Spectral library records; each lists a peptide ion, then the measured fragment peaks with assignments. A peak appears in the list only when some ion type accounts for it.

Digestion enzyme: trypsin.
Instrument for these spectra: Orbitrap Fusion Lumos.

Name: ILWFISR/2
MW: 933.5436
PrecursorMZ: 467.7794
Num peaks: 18
120.0808 16 Imm-F
158.0922 3 y1-17
159.0917 23 Imm-W
175.1192 11 y1
199.1805 26 a2
201.1233 3 internal IS
227.1757 6 b2
245.1244 5 y2-17
262.1514 5 y2
272.1754 3 internal LW-28
300.1716 3 internal LW
358.2096 3 y3-17
375.2353 9 y3
522.3046 41 y4
690.3696 3 y5-18
691.3586 14 y5-17
708.3824 100 y5
821.4679 23 y6
Match probability: 99%